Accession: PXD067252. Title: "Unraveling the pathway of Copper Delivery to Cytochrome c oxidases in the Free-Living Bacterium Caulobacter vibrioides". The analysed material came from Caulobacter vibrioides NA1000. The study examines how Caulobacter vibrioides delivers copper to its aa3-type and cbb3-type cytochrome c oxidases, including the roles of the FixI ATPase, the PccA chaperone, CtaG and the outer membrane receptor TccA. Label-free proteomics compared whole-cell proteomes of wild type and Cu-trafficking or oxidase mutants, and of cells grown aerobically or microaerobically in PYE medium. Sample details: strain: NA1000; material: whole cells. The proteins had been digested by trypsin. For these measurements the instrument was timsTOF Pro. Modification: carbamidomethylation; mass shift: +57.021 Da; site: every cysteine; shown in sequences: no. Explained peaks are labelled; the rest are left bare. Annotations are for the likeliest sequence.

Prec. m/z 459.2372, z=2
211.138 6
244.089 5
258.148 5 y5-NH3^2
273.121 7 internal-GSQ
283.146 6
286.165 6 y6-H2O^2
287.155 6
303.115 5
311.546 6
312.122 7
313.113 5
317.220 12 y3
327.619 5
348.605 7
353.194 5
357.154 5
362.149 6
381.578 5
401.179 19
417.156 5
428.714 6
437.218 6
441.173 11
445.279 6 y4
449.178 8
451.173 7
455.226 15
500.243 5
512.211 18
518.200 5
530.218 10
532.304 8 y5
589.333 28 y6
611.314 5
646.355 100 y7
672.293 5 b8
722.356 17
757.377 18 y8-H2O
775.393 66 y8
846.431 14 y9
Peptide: AAEGGSQAVK [0.99]
Modified residues: none
Molecular formula: C37H64N12O15
Monoisotopic mass: 916.4614 Da
Intensity explained: 55%
Cleavages seen: 8 of 9
Peptide ends: one end was not made by the enzyme